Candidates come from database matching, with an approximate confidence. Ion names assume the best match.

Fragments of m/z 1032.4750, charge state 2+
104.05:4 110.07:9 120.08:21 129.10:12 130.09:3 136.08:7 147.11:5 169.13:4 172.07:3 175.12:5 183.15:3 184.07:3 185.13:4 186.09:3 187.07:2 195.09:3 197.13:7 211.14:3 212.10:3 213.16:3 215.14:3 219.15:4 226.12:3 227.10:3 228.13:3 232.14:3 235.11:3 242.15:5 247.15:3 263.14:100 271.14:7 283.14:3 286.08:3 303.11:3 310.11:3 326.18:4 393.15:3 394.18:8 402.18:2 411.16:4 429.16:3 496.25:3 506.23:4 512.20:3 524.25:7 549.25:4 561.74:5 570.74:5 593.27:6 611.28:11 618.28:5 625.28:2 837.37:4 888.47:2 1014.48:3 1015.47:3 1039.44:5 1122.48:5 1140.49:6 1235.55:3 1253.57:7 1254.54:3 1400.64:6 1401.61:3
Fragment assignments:
ion	m/z
M immonium	104.05
H immonium	110.07
F immonium	120.08
int GN	172.07
b2	195.09
int TI-H2O	197.13
int TI	215.14
int FV-CO	219.15
int PE	227.10
int FV	247.15
y2	263.14
int VGN	271.14
int GNM	303.11
b3	310.11
b4-H2O	393.15
y3	394.18
int VGNM	402.18
b4	411.16
int PESD	429.16
b5-H2O	506.23
b5	524.25
b11-H2O^2+	561.74
b11^2+	570.74
b6-H2O	593.27
b6	611.28
b12-H2O^2+	618.28
b8	837.37
b10	1039.44
b11-H2O	1122.48
b11	1140.49
b12-H2O	1235.55
b12	1253.57
b13	1400.64
Putative peptide: HGDTISPESDTLFVGNMPF
Estimated probability: 0.99
Chemical formula: C91H134N22O31S
Theoretical neutral mass: 2062.9306 Da
Matched intensity: 71%
Cleavages seen: 12 of 18
Protein match: Nuclear localization sequence binding protein (NCU03092, Q7SCZ4)
Position in protein: 275-293
Observed mass: 2062.935 Da
Order taken from the database: H1-G2, P7-E8, S9-D10, V14-N16, P18-F19

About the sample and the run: The sample was sourced from Neurospora crassa. Sample details: strain: FGSC 2489; genotype: wild type; medium: Vogel's salts, pre-grown on 2% sucrose; treatment: cellobiose; dose: 0.5%; time: 2 minute. Digest: trypsin. Acquisition was done on Q Exactive.